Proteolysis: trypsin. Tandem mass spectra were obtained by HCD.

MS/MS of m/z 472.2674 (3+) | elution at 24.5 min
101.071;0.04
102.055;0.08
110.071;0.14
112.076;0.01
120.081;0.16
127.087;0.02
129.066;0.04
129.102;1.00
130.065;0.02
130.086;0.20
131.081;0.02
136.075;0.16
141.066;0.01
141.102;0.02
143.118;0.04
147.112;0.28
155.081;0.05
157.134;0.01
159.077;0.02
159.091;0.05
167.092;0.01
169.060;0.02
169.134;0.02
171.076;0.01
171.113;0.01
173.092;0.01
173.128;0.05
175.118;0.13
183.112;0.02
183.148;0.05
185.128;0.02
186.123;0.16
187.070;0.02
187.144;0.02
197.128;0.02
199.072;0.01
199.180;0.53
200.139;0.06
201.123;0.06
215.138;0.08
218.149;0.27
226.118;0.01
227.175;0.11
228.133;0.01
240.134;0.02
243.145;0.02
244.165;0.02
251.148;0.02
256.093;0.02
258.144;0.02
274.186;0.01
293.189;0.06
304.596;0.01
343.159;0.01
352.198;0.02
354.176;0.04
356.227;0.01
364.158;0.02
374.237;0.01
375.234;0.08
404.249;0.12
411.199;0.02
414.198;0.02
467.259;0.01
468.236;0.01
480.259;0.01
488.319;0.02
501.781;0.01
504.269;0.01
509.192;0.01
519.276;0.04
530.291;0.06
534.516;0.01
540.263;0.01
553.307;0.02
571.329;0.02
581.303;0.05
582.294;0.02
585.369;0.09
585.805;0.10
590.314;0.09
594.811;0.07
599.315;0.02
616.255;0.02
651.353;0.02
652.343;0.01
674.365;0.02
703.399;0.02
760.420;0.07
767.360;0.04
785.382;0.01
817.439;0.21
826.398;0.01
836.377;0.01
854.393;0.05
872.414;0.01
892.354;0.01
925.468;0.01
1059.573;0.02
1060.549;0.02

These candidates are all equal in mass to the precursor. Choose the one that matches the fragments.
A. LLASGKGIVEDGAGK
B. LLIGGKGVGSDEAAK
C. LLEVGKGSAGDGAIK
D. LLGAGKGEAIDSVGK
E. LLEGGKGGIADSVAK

The answer is E. Series b and y, matched ions: 4 for A, 5 for B, 6 for C, 5 for D and 15 for E.

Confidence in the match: very high, 99%
Labelled peaks:
ion	m/z
y1-H2O+	129.102
a2+	199.180
y1+	147.112
y2+	218.149
y9+	817.439
y1-NH3+	130.086
y4+	404.249
b2+	227.175
y13-H2O++	585.805
y6+	590.314
E immonium	102.055
y8+	760.420
y13++	594.811
y12++	530.291
y2-NH3+	201.123
y2-H2O+	200.139
y5+	519.276
SVA-H2O internal	240.134
y14++	651.353
y7+	703.399
SVA internal	258.144
GGK internal	243.145
y12+	1059.573
y7++	352.198
y11++	501.781
KGGI internal	356.227
GGI internal	228.133